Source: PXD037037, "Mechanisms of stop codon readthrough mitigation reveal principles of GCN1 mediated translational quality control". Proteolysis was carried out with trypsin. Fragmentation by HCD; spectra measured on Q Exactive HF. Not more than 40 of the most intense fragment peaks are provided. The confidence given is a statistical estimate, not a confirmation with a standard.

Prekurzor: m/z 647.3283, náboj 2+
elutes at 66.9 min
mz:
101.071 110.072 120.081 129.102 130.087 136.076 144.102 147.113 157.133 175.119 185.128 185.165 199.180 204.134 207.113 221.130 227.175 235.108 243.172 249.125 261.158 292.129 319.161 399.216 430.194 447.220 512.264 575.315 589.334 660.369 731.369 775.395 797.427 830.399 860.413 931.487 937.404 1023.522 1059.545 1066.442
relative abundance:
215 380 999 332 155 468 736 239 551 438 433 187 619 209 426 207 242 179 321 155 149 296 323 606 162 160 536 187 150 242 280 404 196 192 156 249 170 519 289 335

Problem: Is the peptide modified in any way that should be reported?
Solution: Nope.

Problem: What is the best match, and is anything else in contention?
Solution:
1. AYGAGVAEGELTR | confident, 99%

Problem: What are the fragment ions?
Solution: {"imm. Y": 136.076, "y1": 175.119, "a2": 207.113, "b2": 235.108, "b3": 292.129, "y5": 575.315, "y7": 775.395, "y9": 931.487, "y11": 1059.545}

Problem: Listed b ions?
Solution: b2 and b3.